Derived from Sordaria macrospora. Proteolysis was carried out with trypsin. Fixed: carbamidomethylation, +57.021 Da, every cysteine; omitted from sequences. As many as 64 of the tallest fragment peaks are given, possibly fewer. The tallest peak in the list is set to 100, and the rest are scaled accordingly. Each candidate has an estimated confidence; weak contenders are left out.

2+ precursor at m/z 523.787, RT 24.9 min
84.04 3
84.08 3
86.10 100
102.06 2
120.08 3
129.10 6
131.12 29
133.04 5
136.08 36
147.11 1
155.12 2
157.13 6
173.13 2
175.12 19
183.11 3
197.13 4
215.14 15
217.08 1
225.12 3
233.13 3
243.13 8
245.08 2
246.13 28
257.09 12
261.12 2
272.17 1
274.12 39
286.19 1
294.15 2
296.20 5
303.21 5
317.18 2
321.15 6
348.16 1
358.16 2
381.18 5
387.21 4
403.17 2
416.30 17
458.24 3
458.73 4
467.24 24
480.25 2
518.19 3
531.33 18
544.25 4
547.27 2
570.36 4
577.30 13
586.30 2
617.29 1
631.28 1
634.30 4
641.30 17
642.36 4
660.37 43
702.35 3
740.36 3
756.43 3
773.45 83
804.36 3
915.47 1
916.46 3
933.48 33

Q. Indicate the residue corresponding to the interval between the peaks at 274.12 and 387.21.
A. The gap is 113.09, which matches leucine or isoleucine (L/I), residue mass 113.08.

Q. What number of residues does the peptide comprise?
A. 8 amino acid residues.

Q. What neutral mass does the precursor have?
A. Applying (m/z − 1.00728) × 2 yields 1045.559 Da.

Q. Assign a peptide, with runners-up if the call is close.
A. ICLEDIKR 99%

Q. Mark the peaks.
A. 84.04 = imm. E-H2O; 84.08 = imm. K-NH3; 86.10 = imm. L/I; 102.06 = imm. E; 133.04 = imm. C(cam); 175.12 = y1; 217.08 = ED-CO internal; 245.08 = ED internal; 246.13 = a2; 274.12 = b2; 286.19 = y2-NH3; 303.21 = y2; 358.16 = LED internal; 387.21 = b3; 403.17 = CLE internal; 416.30 = y3; 458.24 = y7-H2O++; 458.73 = y7-NH3++; 467.24 = y7++; 518.19 = CLED internal; 531.33 = y4; 631.28 = b5; 642.36 = y5-H2O; 660.37 = y5; 756.43 = y6-NH3; 773.45 = y6; 915.47 = y7-H2O; 916.46 = y7-NH3; 933.48 = y7
Looks chimeric with: ELYPYSM[Oxidation]K, charge 2, m/z 523.75; its peaks: 147.11 = y1; 243.13 = b2; 294.15 = y2; 381.18 = y3; 544.25 = y4; 641.30 = y5; 804.36 = y6